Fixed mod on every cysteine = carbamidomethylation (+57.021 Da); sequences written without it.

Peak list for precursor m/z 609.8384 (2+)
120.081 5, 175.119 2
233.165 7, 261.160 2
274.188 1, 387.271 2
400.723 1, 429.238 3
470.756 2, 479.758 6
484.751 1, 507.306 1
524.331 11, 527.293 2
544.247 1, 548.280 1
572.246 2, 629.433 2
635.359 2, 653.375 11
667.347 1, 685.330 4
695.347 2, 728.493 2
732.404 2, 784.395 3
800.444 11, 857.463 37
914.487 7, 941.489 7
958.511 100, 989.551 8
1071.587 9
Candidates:
1) FLTGFEHLVR: 0.99
Formula: C58H87N15O14
Calculated monoisotopic mass: 1217.6557 Da
Share of listed intensity explained: 88%
Measured neutral mass: 1217.662 Da
Termini: one end was not made by the enzyme
Order not fixed by the main ion series: none
Fragment annotation:
m/z 120.081: Imm-F
m/z 175.119: y1
m/z 233.165: a2
m/z 261.160: b2
m/z 274.188: y2
m/z 387.271: y3
m/z 400.723: y6^2
m/z 429.238: y7^2
m/z 470.756: y8-H2O^2
m/z 479.758: y8^2
m/z 507.306: y4-NH3
m/z 524.331: y4
m/z 527.293: y9-H2O^2
m/z 548.280: b5-H2O
m/z 635.359: y5-H2O
m/z 653.375: y5
m/z 667.347: a6
m/z 695.347: b6
m/z 800.444: y6
m/z 857.463: y7
m/z 941.489: y8-NH3
m/z 958.511: y8
m/z 1071.587: y9

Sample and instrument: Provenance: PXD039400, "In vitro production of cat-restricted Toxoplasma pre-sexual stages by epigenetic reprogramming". Organisms in this study: Homo sapiens and Toxoplasma gondii RH. Sample details: strain: RH AP2XII-1 mAID / AP2XI-2 mAID; material: infected human foreskin fibroblast cells; genotype: AP2XII-1 and AP2XI-2 conditional double knockdown (auxin-inducible degron); treatment: indole-3-acetic acid (AP2 depletion); time: 48 h; medium: DMEM with 10% fetal bovine serum. Protein digestion was performed with trypsin. Spectrometer: Q Exactive HF.